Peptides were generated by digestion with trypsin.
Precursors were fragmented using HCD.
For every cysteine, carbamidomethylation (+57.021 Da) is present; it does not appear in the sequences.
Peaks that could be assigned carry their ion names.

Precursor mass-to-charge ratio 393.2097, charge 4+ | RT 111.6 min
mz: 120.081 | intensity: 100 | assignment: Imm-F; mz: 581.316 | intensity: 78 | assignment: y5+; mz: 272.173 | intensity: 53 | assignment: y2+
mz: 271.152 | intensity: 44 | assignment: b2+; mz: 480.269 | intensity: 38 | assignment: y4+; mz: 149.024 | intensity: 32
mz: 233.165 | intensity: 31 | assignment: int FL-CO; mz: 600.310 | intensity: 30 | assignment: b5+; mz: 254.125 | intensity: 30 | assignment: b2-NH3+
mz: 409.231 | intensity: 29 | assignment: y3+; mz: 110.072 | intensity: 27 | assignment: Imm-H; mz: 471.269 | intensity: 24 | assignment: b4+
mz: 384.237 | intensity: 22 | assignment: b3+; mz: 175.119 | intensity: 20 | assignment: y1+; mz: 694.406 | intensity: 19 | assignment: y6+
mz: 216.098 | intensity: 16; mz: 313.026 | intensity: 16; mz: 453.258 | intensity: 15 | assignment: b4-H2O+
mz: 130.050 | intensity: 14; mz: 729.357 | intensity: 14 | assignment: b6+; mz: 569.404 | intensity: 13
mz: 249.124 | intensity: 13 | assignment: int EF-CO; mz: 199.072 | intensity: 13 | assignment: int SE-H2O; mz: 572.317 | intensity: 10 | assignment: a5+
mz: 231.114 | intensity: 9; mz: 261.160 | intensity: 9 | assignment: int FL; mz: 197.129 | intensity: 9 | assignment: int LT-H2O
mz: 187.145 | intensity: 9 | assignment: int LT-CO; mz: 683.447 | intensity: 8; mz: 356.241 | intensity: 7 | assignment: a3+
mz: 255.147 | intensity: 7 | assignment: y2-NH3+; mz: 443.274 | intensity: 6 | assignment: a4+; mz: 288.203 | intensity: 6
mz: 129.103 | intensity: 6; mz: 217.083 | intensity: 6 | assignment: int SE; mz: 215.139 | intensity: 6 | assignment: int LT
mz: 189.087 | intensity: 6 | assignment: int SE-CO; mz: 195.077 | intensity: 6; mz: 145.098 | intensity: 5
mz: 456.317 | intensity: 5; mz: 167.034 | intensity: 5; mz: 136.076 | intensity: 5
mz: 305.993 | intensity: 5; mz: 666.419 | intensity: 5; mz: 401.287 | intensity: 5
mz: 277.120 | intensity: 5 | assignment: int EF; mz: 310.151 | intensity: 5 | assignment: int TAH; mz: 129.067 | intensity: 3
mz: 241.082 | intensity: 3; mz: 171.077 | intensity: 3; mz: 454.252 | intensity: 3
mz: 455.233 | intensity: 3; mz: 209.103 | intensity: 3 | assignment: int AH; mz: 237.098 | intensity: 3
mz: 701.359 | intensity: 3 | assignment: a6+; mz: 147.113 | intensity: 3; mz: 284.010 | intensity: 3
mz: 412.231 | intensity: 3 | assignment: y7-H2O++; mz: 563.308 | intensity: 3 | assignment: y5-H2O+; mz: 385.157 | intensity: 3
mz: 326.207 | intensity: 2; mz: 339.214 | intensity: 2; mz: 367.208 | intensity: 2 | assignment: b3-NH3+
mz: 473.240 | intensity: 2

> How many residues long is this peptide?
13 residues.

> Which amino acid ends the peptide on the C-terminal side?
Arginine (R)

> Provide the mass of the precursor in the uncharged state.
A neutral mass of 1568.810 Da follows from (m/z − 1.00728) × 4.

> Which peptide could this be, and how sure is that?
1) NRLSEEFLTAHPR 99%